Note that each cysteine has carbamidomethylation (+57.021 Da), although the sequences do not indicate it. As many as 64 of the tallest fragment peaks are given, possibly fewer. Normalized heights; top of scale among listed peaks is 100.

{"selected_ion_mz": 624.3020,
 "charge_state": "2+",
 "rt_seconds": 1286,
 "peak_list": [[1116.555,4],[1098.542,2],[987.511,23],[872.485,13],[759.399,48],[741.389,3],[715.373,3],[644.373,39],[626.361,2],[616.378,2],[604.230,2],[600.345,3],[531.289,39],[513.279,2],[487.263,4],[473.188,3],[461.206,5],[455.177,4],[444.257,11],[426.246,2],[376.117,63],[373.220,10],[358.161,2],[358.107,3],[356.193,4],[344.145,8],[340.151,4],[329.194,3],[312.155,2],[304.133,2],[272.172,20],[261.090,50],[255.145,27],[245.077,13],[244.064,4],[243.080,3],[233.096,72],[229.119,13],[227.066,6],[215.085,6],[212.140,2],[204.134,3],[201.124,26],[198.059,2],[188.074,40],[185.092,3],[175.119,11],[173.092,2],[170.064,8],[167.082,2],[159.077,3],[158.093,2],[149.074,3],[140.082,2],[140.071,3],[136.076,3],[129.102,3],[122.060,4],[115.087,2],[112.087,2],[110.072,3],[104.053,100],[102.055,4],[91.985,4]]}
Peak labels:
175.119	y1 +R
272.172	y2 +P
373.220	y3 +T
444.257	y4 +A
531.289	y5 +S
644.373	y6 +L
759.399	y7 +D
872.485	y8 +I
987.511	y9 +D
1116.555	y10 +Q[+0.9840]
261.090	b2 +MQ[+0.9840]
376.117	b3 +D
604.230	b5 +ID
158.093	y1-17
255.145	y2-17
356.193	y3-17
426.246	y4-18
513.279	y5-18
626.361	y6-18
741.389	y7-18
1098.542	y10-18
243.080	b2-18
244.064	b2-17
358.107	b3-18
233.096	a2
159.077	internal SA
173.092	internal AT
201.124	internal LS
229.119	internal DI
245.077	internal Q[+0.9840]D
344.145	internal DID
358.161	internal Q[+0.9840]DI
473.188	internal Q[+0.9840]DID
104.053	immonium M
112.087	immonium R-17
Sequence: MQ[+0.9840]DIDLSATPR
Reliability: 0.99
Competing matches: none
Modified residues: deamidation on Q2; Precursor mass error: +2.5 ppm; Intensity explained: 82%; Bond coverage: 10 of 10

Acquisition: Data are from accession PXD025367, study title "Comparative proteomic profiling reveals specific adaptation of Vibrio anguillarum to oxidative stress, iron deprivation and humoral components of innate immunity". Sample conditions: organism: Vibrio anguillarum. Digestion: trypsin. Fragmentation: HCD; instrument: Q Exactive.